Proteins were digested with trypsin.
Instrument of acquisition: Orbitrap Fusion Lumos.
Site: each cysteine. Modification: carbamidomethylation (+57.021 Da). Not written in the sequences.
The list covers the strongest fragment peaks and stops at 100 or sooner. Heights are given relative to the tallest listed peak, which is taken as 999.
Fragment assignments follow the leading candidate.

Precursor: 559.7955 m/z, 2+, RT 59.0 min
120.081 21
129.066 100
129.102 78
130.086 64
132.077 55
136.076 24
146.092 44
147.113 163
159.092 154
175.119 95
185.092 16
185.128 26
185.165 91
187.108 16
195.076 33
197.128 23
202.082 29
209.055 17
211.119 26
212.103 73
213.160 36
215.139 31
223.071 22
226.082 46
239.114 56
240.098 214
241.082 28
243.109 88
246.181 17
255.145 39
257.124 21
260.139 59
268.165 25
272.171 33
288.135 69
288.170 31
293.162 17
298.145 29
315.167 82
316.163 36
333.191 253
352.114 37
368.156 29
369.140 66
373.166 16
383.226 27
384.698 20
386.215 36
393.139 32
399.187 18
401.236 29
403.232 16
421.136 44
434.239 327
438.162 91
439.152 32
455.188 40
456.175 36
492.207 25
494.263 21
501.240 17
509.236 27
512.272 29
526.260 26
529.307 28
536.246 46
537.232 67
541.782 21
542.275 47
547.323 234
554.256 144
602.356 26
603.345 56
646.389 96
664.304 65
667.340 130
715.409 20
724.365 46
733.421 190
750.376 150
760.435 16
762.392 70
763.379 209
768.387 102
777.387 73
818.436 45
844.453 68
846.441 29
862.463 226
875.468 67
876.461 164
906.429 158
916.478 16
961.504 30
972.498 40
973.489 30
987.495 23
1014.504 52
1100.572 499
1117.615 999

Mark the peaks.
mz,ion
129.102,y1-H2O
130.086,y1-NH3
147.113,y1
159.092,imm W
239.114,b2-H2O
240.098,b2-NH3
257.124,b2
316.163,y2-NH3
333.191,y2
368.156,b3-H2O
369.140,b3-NH3
401.236,internal SVIT
434.239,y3
455.188,b4-H2O
456.175,b4-NH3
529.307,y4-H2O
547.323,y4
554.256,b5-H2O
646.389,y5
667.340,b6-H2O
715.409,y6-H2O
733.421,y6
768.387,b7-H2O
844.453,y7-H2O
862.463,y7
973.489,y8-NH3

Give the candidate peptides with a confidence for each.
QQESVITWK
ID confidence: 0.99
Further peaks fit a co-eluting peptide: LVELYDNPR/2 at m/z 559.80, with y1 175.119, b2 213.160, y2 272.171, y3 386.215, y4 501.240, y5 664.304, y6 777.387, y7 906.429